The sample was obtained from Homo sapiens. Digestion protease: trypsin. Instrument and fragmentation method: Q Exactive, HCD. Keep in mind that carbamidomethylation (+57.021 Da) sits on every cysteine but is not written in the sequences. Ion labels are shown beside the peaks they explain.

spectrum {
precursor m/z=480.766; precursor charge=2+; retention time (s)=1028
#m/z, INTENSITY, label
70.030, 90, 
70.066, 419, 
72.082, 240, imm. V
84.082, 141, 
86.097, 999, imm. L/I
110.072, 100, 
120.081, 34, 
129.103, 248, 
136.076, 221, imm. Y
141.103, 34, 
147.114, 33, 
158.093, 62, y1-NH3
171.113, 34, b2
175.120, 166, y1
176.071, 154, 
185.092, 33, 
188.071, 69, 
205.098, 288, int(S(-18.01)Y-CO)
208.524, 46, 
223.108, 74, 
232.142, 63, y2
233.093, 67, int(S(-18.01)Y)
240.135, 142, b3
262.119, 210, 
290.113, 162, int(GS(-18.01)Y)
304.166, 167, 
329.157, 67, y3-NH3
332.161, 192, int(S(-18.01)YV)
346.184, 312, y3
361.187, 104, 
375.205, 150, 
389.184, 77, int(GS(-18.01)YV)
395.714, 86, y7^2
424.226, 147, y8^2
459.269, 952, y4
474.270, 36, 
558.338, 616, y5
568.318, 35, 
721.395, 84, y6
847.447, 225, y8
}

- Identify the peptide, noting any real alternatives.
  LGS(-18.01)YVINGR (confidence 0.90)

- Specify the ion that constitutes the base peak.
  The peak at m/z 86.097 comes from imm. L/I, that is, the immonium ion of leucine or isoleucine.

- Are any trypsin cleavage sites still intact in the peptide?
  The peptide contains none.